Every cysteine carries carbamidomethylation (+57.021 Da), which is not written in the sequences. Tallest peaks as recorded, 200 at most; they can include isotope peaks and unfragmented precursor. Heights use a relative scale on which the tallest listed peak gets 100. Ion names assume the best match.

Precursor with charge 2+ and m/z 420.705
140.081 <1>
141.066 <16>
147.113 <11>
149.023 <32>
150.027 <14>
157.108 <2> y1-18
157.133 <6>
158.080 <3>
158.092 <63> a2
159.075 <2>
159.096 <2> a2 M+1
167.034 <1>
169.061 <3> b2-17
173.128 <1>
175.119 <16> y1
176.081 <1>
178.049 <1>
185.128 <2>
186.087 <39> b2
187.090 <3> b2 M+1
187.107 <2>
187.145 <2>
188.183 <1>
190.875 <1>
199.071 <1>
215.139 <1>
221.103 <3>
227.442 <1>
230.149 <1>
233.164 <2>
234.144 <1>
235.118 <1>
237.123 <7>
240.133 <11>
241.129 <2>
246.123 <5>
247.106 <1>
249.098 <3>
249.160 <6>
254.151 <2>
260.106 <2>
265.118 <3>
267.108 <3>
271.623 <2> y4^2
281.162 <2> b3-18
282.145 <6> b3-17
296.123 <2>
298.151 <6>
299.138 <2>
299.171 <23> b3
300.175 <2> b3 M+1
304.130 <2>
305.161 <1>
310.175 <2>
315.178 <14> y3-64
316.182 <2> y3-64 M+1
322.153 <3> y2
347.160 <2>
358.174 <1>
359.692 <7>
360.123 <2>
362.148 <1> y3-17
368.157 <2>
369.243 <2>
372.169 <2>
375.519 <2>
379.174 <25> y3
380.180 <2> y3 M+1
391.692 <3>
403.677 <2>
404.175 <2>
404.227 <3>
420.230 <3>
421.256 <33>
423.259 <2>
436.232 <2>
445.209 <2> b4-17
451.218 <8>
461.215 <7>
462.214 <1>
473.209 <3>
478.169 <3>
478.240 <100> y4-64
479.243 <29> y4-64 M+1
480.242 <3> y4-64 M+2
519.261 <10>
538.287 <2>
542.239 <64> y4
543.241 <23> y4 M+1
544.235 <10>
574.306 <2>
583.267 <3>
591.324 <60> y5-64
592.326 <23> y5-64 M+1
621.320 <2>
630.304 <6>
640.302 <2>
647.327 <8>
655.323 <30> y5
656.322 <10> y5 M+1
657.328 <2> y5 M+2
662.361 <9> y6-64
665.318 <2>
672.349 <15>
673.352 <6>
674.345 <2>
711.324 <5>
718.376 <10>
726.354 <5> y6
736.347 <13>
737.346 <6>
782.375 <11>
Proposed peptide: NAIYGM(+15.99)R (confidence 99%)
PTMs: oxidation on M6; Elemental formula: C35H57N11O11S; Bonds covered: 6 of 6; Protein: Protein translocase subunit SecA (secA, Q6MR29); Position in protein: 644-650; Neutral mass: 839.395 Da; Residues the ladder does not order: none

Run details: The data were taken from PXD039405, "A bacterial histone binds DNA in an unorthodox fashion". Conditions of this sample: organism: Bdellovibrio bacteriovorus; material: cells; extract: whole cell extract; method: Q Exactive, HCD, 120 min gradient. The peptides result from digestion with trypsin. Peptides were fragmented with HCD.